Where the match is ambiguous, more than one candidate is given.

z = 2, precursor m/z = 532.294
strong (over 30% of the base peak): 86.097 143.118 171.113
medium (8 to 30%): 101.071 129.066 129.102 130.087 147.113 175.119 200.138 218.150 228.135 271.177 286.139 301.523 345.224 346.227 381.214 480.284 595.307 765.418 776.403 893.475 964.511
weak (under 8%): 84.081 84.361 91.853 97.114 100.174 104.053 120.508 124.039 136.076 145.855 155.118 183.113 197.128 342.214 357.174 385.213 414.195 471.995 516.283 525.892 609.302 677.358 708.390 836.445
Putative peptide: VAGAGLDVYAK
Confidence: 99%
Next best: n/a
Modified residues: none; Chemical formula: C48H78N12O15; Calculated monoisotopic mass: 1062.5710 Da; Organism: Streptomyces peucetius; Neutral mass: 1062.573 Da; Order not shown by the fragments: none
Assignments: K-17 immonium (84.08); L/I immonium (86.10); AG-28 internal (101.07); AG internal (129.07); y1-18 (129.10); y1-17 (130.09); Y immonium (136.08); a2 (143.12); y1 (147.11); b2 (171.11); a3 (200.14); y2 (218.15); b3 (228.14); GLD internal (286.14); y3 (381.21); y4 (480.28); y5 (595.31); y6 (708.39); y7 (765.42); y8 (836.45); y9 (893.48); y10 (964.51)

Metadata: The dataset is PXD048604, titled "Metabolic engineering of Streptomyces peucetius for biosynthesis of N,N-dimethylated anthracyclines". The sample was taken from Streptomyces peucetius subsp. caesius. Biomass lysed in SDS buffer, chloroform-methanol precipitation, RapiGest, DTT/iodoacetamide, trypsin digestion, StageTip C18 desalting; nanoLC (HSS T3 C18) on Q Exactive HF, positive DDA, MaxQuant LFQ. Cleaved with trypsin. The instrument in this experiment was Q Exactive HF; ions were fragmented by HCD.